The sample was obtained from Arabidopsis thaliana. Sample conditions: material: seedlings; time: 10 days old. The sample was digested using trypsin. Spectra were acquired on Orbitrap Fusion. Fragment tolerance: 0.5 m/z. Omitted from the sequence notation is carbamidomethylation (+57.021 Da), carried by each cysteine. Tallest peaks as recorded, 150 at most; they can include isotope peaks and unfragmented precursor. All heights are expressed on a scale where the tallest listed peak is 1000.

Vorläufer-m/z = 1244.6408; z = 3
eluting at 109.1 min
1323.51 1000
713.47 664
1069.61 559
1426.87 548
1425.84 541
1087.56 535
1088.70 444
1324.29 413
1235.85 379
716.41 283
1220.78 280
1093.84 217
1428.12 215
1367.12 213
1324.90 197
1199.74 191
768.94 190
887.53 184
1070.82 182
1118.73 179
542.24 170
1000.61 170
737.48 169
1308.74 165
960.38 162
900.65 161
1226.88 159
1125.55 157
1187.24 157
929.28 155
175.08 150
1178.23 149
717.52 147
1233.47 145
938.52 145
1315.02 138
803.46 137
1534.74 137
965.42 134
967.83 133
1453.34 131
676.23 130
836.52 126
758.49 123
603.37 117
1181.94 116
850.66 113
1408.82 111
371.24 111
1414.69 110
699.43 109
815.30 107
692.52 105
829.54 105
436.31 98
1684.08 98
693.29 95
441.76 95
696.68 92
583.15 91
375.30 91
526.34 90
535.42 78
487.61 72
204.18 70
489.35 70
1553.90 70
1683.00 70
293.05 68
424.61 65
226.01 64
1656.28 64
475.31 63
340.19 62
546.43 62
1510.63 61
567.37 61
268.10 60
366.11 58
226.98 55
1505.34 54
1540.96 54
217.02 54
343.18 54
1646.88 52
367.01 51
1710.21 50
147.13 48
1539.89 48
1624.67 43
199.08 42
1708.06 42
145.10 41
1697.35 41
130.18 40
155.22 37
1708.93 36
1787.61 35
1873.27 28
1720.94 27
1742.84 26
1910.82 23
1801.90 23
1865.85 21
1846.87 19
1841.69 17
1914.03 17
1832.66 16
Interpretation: [Acetyl]-LEKESEELSPPSQIVDLLEQPEGGANALNINSLR, 0.80
Neutral mass: 3730.901 Da
Marked peaks: 175.08 y1, 375.30 y3, 489.35 y4, 716.41 y6, 829.54 y7, 900.65 y8, 1199.74 y12, 1425.84 y14, 713.47 y14++, 1553.90 y15, 1683.00 y16, 1118.73 y21++, 1323.51 y25++, 1367.12 y26++, 542.24 b4, 758.49 b6, 887.53 b7, 1000.61 b8, 1087.56 b9, 699.43 y6-NH3, 1408.82 y14-NH3, 1069.61 b9-H2O, 717.52 y6 iso1, 1088.70 b9 iso1, 1426.87 y14 iso1